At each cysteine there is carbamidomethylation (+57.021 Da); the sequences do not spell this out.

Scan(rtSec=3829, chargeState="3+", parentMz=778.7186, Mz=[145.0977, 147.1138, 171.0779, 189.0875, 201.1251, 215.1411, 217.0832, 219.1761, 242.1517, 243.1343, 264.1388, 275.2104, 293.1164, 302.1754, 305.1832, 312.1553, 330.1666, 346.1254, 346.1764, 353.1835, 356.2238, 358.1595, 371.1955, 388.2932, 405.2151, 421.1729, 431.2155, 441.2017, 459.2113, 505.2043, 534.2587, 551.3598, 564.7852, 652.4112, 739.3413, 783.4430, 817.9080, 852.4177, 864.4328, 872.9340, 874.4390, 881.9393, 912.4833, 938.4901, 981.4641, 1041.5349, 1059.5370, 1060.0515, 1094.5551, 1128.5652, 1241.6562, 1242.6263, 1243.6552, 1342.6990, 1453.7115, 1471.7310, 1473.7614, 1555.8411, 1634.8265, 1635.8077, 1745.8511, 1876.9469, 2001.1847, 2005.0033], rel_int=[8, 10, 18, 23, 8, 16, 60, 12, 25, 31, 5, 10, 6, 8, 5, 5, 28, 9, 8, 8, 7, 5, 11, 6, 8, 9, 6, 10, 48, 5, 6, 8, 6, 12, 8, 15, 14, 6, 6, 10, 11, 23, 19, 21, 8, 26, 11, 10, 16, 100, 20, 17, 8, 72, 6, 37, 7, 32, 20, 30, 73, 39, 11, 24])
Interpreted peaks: 147.11: y1; 275.21: y2; 388.29: y3; 551.36: y4; 652.41: y5; 783.44: y6; 912.48: y7; 1041.53: y8; 1128.57: y9; 564.79: y9^2+; 1241.66: y10; 1342.70: y11; 1471.73: y12; 1634.83: y13; 817.91: y13^2+; 881.94: y14^2+; 938.49: y15^2+; 2005.00: y16; 1059.54: y17^2+; 217.08: b2; 330.17: b3; 459.21: b4; 1453.71: y12-H2O; 1745.85: y14-NH3; 872.93: y14-H2O^2+; 312.16: b3-H2O; 441.20: b4-H2O; 189.09: a2; 302.18: a3; 431.22: a4; 201.13: LS internal; 215.14: TL internal; 242.15: IQ internal; 243.13: LE internal; 293.12: YE internal; 346.13: SEE internal; 353.18: EIQ-H2O internal; 371.20: EIQ internal; 405.22: IQY internal; 421.17: QYE internal; 534.26: EIQY internal
Peptide call: TDLEIQYETLSEEMTYLKK
Conf.: 99%
Molecular formula: C103H164N22O37S; Calculated mass: 2333.1348 Da; Intensity explained: 75%; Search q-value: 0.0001; Organism: Homo sapiens

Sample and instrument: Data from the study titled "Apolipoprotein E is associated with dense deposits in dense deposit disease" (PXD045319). organism=Homo sapiens. Experimental condition: material: laser-microdissected glomeruli (FFPE kidney biopsy); clinical group: dense deposit disease. Proteins were proteolysed with trypsin.